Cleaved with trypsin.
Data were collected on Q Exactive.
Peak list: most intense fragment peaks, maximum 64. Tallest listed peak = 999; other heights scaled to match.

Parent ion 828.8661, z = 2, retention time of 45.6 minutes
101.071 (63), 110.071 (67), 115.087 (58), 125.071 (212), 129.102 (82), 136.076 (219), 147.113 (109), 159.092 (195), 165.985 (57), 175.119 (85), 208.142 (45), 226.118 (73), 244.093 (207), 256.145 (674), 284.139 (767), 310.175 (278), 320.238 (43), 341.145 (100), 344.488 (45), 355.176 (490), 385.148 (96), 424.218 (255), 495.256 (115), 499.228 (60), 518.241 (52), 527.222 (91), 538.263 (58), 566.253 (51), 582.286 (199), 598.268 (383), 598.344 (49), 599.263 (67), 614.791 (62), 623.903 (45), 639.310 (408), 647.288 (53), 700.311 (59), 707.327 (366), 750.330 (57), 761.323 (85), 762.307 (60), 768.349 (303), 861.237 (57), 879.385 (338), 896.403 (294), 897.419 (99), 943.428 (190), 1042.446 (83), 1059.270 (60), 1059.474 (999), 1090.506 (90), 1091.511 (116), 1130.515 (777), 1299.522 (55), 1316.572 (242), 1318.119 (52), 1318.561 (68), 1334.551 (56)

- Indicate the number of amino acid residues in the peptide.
  Number of residues: 15.

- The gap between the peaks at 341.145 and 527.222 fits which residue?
  The spacing of 186.077 matches tryptophan (W), whose residue mass is 186.079.

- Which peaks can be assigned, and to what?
  * 147.113 = y1 +K
* 310.175 = y2 +Y
* 424.218 = y3 +N
* 495.256 = y4 +A
* 582.286 = y5 +S
* 639.310 = y6 +G
* 768.349 = y7 +E
* 896.403 = y8 +Q
* 1059.474 = y9 +Y
* 1130.515 = y10 +A
* 1316.572 = y11 +W
* 707.327 = y12++ +P
* 244.093 = b3 +AGD
* 341.145 = b4 +P
* 527.222 = b5 +W
* 598.268 = b6 +A
* 761.323 = b7 +Y
* 129.102 = y1-H2O
* 750.330 = y7-H2O
* 879.385 = y8-NH3
* 1042.446 = y9-NH3
* 101.071 = a2
* 499.228 = a5
* 256.145 = int PW-CO
* 284.139 = int PW
* 355.176 = int PWA
* 518.241 = int PWAY
* 136.076 = imm(Y)
* 159.092 = imm(W)

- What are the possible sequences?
  AGDPWAYQEGSANYK
How sure: high

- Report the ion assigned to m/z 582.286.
  The peak at m/z 582.286 comes from y5, that is, the last 5 residues (SANYK), charge 1+.

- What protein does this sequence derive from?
  Glutathione hydrolase proenzyme (ggt, A0AAP4DGA4), residues 378 to 392 (not unique: other genes encoding it, 2).

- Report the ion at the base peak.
  m/z 1059.474 corresponds to y9, i.e. the last 9 residues (YQEGSANYK), charge 1+.